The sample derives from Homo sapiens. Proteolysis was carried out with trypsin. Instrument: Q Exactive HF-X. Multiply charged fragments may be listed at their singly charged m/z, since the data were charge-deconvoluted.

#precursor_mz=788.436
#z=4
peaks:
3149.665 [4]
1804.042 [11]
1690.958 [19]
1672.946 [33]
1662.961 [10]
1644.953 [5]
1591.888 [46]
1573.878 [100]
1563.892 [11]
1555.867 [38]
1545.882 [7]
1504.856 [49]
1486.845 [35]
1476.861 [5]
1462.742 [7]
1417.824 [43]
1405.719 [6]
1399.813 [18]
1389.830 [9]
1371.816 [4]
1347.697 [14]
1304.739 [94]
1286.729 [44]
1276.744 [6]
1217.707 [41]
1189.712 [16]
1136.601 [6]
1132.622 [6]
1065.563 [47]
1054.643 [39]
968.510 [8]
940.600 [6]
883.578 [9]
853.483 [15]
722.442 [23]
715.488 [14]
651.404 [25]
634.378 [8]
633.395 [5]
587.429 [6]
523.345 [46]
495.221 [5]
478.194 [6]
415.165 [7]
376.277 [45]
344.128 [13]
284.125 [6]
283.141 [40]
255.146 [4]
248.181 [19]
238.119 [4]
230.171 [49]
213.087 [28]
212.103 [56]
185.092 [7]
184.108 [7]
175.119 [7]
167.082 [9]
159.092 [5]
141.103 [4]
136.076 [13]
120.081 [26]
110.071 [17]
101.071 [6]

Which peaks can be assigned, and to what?
y1 376.28; y2 523.35; y3 651.40; y4 722.44; y5 853.48; y6 968.51; y7 1065.56; y8 1136.60; y10 1347.70; b1 587.43; b2 715.49; b4 883.58; b5 940.60; b6 1054.64; b7 1217.71; b8 1304.74; b9 1417.82; b10 1504.86; b11 1591.89; b12 1690.96; b13 1804.04; y3-H2O 633.40; y3-NH3 634.38; b8-H2O 1286.73; b9-H2O 1399.81; b10-H2O 1486.85; b11-H2O 1573.88; b12-H2O 1672.95; a7 1189.71; a8 1276.74; a9 1389.83; a10 1476.86; a11 1563.89; a12 1662.96; int(PN-CO) 184.11; int(PD-CO) 185.09; int(PN) 212.10; int(PD) 213.09; int(PNA) 283.14; int(APD) 284.13; int(PDM) 344.13; int(APDM) 415.17; int(PNAPD) 495.22; Q immonium 101.07; F immonium 120.08; Y immonium 136.08; whole tag 230.17

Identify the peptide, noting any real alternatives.
[TMT6plex]-K[TMT6plex]QPAGNYSLSSVLPNAPDMAQFK[TMT6plex]
Estimated confidence: near certain, 99%
Competing matches: nothing close

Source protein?
ADP-ribosylation factor GTPase-activating protein 3 (ARFGAP3, Q9NP61), residues 467 to 489.